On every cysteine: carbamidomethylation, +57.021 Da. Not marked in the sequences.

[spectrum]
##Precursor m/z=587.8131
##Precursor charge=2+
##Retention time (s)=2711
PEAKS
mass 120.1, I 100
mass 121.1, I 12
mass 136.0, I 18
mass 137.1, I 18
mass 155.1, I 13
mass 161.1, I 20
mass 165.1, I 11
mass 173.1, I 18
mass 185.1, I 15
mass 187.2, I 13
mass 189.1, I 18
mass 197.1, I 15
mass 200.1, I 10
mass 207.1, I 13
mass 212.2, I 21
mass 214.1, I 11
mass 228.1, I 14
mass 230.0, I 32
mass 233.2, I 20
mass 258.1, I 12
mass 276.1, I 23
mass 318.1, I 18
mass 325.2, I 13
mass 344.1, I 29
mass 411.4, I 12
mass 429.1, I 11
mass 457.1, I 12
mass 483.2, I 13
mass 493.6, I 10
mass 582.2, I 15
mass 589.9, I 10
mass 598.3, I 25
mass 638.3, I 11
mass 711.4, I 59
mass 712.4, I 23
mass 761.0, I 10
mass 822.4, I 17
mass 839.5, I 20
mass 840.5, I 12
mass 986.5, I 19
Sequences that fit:
1) TSFQLDSALGK(+8.01) - confident, 99%
Modified residues: a heavy SILAC label on K11 | Calculated mass: 1173.6121 Da | Precursor mass error: -0.4 ppm | Share of listed intensity explained: 53% | Cleavages seen: 8 of 10 | Protein: Phosphopantetheine adenylyltransferase (CAB4, P53332) | Location: 49-59 | Observed mass: 1173.612 Da | Residues whose order the peaks leave open: T1-S2, S7-A8
Peak labels:
120.1,imm F
711.4,y7
598.3,y6
712.4,y7 isotope
212.2,y2
161.1,a2
839.5,y8
986.5,y9
137.1,y1-H2O
189.1,b2
318.1,b3-H2O
822.4,a8 or y8-NH3
155.1,y1
483.2,y5
325.2,y3
840.5,y8 isotope

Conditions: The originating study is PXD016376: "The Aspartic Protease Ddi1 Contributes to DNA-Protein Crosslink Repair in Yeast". Organism(s): Saccharomyces cerevisiae. Experimental condition: material: chromatin fraction. Digestion protease: trypsin. Which instrument and fragmentation? Orbitrap Fusion and HCD. Fragment tolerance: 0.5 m/z.